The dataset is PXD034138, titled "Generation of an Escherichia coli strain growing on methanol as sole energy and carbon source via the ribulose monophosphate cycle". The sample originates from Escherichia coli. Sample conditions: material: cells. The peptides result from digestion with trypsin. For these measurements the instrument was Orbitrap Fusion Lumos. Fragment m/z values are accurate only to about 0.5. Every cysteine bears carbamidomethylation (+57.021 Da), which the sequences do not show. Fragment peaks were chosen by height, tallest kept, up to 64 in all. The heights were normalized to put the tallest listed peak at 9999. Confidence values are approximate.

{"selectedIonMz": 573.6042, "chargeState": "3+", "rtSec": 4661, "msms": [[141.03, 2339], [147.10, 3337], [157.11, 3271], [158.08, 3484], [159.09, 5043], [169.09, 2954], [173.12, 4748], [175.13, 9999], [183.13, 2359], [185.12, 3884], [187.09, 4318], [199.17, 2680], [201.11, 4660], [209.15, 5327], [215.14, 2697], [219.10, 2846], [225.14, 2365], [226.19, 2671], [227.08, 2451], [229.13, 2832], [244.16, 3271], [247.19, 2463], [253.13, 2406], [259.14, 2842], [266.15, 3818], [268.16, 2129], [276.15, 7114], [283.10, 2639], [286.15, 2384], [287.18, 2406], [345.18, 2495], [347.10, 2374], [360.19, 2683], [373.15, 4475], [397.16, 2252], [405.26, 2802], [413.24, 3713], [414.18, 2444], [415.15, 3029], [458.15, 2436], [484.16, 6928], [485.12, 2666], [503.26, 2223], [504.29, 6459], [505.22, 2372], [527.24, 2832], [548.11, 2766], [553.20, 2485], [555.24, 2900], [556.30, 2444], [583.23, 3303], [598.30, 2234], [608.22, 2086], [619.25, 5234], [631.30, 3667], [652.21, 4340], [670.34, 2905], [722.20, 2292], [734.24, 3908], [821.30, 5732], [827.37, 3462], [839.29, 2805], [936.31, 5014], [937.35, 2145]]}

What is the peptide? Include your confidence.
AHGFAVSLDSDDVETR (high, 99%)

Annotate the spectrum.
157.11 y1-H2O
175.13 y1
209.15 b2
259.14 y2-NH3
266.15 b3
276.15 y2
405.26 y3
413.24 b4
484.16 b5
485.12 b5 M+1
504.29 y4
505.22 y4 M+1
555.24 a6
583.23 b6
608.22 b12(2+)
619.25 y5
670.34 b7
722.20 b14(2+)
734.24 y6
821.30 y7
936.31 y8
937.35 y8 M+1

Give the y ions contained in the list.
y1, y2, y3, y4, y5, y6, y7 and y8.

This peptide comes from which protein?
Uncharacterized HTH-type transcriptional regulator YciT (yciT, P76034), residues 50 to 65.

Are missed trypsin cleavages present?
None.

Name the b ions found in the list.
b2, b3, b4, b5, b6, b7, b12 and b14.